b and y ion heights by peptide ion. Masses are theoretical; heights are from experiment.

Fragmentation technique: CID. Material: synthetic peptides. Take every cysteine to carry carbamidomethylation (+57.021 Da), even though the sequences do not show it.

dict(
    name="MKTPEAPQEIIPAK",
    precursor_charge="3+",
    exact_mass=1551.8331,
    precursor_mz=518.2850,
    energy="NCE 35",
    MZ=np.array([448.266, 647.356, 658.323, 506.742, 711.404, 670.413, 442.221, 315.203, 596.832, 428.287, 541.371, 260.143, 483.785, 619.826, 563.284, 361.190, 587.286, 329.665, 378.191, 798.472, 895.525, 703.871, 399.740, 548.306, 668.352, 755.376, 883.434]),
    I=np.array([999, 270, 230, 220, 210, 200, 170, 160, 160, 110, 110, 100, 90, 70, 60, 50, 50, 40, 40, 40, 40, 20, 10, 10, 10, 10, 10]),
    assignment=["y8(2+)", "y12(2+)", "b6", "b9(2+)", "y13(2+)", "y6", "b8(2+)", "y3", "y11(2+)", "y4", "y5", "b2", "y9(2+)", "b11(2+)", "b10(2+)", "b3", "b5", "b6(2+)", "b7(2+)", "y7", "y8", "b13(2+)", "y7(2+)", "y10(2+)", "b12(2+)", "b7", "b8"]
)

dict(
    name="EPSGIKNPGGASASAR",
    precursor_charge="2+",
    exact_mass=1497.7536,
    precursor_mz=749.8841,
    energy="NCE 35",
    MZ=np.array([685.363, 773.390, 887.433, 636.836, 1015.528, 676.337, 593.320, 508.268, 612.335]),
    I=np.array([999, 999, 624, 250, 250, 187, 125, 62, 62]),
    assignment=["y15(2+)", "y9", "y10", "y14(2+)", "y11", "y8", "y13(2+)", "y11(2+)", "b6"]
)

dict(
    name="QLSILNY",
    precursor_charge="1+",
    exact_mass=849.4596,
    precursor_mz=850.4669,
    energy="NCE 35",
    MZ=np.array([669.393, 555.350, 609.324, 409.208, 296.124, 522.292, 442.266, 329.182, 722.408, 242.150]),
    I=np.array([999, 468, 308, 276, 213, 191, 181, 96, 64, 32]),
    assignment=["b6", "b5", "y5", "y3", "y2", "y4", "b4", "b3", "y6", "b2"]
)

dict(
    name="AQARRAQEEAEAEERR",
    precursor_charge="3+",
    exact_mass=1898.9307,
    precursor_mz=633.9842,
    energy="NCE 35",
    MZ=np.array([863.417, 785.366, 720.845, 620.805, 520.765, 456.244, 331.220, 430.715, 460.263, 556.284, 656.324, 659.305, 660.342, 495.236, 860.422, 911.481]),
    I=np.array([999, 639, 410, 164, 131, 98, 65, 49, 49, 49, 33, 33, 33, 16, 16, 16]),
    assignment=["b15(2+)", "b14(2+)", "b13(2+)", "b11(2+)", "b9(2+)", "b8(2+)", "y2", "y7(2+)", "y3", "b10(2+)", "b12(2+)", "y11(2+)", "y5", "y8(2+)", "y7", "b8"]
)

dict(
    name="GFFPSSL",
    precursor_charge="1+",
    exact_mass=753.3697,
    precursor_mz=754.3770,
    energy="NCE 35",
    MZ=np.array([403.219, 550.287, 623.282, 536.250, 352.166, 449.218]),
    I=np.array([999, 270, 250, 40, 20, 20]),
    assignment=["y4", "y5", "b6", "b5", "b3", "b4"]
)